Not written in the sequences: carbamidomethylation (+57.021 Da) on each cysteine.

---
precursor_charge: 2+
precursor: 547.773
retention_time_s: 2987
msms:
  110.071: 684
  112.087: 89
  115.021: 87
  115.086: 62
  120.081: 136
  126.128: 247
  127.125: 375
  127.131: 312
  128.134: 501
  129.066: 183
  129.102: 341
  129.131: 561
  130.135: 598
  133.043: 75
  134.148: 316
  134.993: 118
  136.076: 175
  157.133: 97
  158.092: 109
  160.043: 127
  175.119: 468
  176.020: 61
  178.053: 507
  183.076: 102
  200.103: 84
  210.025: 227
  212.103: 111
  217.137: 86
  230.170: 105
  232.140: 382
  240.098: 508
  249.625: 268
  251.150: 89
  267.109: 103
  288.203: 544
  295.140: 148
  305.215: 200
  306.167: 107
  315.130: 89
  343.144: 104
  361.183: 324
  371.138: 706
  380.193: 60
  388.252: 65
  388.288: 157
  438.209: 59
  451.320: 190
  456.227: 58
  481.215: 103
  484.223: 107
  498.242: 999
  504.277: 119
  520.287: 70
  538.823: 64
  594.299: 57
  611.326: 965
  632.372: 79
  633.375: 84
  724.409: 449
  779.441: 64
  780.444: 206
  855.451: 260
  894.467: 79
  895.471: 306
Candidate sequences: {"(pyro)-QQMLLHEGR": "99%"}
Calculated monoisotopic mass: 1093.5339 Da
Matched intensity: 47%
Bond coverage: 7 of 8
Neutral mass: 1093.531 Da
Order not fixed by the main ion series: Q1-Q2
Peak assignments:
110.071 immonium H
112.087 immonium R-NH3
158.092 y1-NH3
175.119 y1
212.103 a2
232.140 y2
240.098 b2
249.625 y4²⁺
251.150 int LH
267.109 int HE
306.167 y5²⁺
343.144 a3
361.183 y3
371.138 b3
380.193 int LHE
456.227 a4
481.215 y4-NH3
484.223 b4
498.242 y4
594.299 y5-NH3
611.326 y5
724.409 y6
855.451 y7

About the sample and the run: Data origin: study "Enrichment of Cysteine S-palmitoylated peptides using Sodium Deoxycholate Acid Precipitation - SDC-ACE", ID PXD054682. Species listed for the study: Acyrthosiphon pisum and Mus musculus. The sample: material: tissue membrane protein fraction (pooled TMT mix of six tissues); tmt channels: kidney, heart, brain, liver, brown adipose tissue, white adipose tissue (2 replicates each), tissue mixture; extract: SDC-ACE enriched de-palmitoylated peptides; method: TMTpro labelling, high pH RP fractionation, Orbitrap Exploris 480, HCD; fraction: high pH fraction 03. The digest was prepared with trypsin. Fragmentation: HCD.